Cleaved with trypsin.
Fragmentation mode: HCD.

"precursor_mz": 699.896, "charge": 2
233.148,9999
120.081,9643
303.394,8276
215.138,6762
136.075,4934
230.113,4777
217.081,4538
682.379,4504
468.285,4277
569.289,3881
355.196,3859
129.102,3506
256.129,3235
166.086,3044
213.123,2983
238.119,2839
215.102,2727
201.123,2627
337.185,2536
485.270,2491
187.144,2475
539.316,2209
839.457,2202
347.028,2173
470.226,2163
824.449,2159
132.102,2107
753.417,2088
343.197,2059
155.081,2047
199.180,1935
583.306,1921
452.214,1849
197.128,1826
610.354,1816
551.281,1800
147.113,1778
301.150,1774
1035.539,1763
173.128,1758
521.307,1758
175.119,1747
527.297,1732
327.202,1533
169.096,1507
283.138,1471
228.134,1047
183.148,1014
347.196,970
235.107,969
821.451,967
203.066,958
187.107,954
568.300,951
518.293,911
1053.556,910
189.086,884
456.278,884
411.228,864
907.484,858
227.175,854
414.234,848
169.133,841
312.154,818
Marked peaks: y1 (132.10); y2 (233.15); b2 (215.10); b3 (312.15); b5 (470.23); b6 (569.29); b7 (682.38); b8 (753.42); b9 (824.45); b11 (1053.56); y2-H2O (215.14); y4-H2O (456.28); b5-H2O (452.21); b6-H2O (551.28); b10-H2O (907.48); b11-H2O (1035.54); a2 (187.11); PGT-H2O internal (238.12); PGT internal (256.13); ATQ-H2O internal (283.14); ATQ internal (301.15); TQL internal (343.20); PGTV internal (355.20); ATQL internal (414.23); PGTVI internal (468.29); PGTVIA internal (539.32)
Rank 1: VDPGTVIAATQLTL
Probability correct: 0.99
Calculated mass: 1397.7766 Da
Matched intensity: 44%
Cleavages seen: 10 of 13
Order not shown by the fragments: V1-D2, G4-T5, T10-Q11